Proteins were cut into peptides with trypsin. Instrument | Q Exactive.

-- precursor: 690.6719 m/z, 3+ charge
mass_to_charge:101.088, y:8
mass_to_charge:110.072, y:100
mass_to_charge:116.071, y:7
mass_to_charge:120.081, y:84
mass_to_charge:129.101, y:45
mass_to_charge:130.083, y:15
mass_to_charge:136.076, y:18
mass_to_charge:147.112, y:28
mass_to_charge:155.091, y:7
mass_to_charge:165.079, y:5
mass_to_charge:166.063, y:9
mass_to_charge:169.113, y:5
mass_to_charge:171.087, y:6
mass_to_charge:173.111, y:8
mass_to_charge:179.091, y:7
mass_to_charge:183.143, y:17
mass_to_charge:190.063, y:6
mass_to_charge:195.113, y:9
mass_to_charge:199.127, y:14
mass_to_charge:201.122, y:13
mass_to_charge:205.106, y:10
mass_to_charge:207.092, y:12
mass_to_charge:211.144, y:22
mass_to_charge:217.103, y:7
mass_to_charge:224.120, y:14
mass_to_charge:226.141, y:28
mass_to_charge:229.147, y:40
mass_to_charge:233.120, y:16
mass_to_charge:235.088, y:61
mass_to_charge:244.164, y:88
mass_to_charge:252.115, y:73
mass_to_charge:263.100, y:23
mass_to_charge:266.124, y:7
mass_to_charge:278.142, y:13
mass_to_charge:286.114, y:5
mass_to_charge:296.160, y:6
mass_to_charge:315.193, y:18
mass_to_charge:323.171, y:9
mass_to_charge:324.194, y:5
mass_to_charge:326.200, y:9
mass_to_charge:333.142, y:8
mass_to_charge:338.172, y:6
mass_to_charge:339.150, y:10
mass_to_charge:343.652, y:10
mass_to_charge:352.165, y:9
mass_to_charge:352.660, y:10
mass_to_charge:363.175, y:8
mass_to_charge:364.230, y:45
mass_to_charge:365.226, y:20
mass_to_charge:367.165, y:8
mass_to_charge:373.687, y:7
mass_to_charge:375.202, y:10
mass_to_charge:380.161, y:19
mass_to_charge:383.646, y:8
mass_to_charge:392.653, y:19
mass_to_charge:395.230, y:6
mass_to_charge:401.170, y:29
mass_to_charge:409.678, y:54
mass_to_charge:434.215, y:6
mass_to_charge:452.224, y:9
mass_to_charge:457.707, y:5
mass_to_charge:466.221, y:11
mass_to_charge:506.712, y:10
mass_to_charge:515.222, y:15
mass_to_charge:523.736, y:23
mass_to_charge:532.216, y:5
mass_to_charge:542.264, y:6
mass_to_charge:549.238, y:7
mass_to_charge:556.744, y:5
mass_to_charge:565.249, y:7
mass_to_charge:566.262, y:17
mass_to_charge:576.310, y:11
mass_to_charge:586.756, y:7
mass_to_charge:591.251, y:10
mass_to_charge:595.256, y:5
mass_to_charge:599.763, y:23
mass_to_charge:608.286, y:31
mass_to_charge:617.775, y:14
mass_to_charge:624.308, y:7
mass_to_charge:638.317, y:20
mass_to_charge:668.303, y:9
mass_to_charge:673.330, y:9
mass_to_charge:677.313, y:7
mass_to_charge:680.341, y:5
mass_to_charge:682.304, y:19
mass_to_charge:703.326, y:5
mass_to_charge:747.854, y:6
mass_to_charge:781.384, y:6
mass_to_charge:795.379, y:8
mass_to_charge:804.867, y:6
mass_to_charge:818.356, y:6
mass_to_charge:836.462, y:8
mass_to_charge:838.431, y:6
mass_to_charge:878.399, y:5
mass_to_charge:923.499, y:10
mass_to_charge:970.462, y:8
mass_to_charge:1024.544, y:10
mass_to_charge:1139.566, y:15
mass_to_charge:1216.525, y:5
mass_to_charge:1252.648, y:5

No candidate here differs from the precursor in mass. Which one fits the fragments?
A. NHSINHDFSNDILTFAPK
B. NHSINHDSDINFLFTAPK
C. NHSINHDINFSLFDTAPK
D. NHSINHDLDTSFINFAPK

(D)
Matched ions (b and y): 11 for A, 10 for B, 12 for C and 20 for D.

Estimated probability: 99%
Annotation:
imm(H)	110.072
imm(F)	120.081
y1-H2O	129.101
y1-NH3	130.083
y1	147.112
y2	244.164
b6-NH3++	343.652
b6++	352.165
internal FIN	375.202
b7-NH3++	401.170
b7++	409.678
b4-H2O	434.215
b4	452.224
b8-NH3++	457.707
b8++	466.221
b9-NH3++	515.222
b9++	523.736
b5-NH3	549.238
b10-H2O++	565.249
b5	566.262
y5	576.310
b11++	617.775
b12-H2O++	682.304
b6	703.326
b13++	747.854
b14++	804.867
b7	818.356
y7	836.462
b15++	878.399
y8	923.499
y9	1024.544
y10	1139.566
b11-H2O	1216.525
y11	1252.648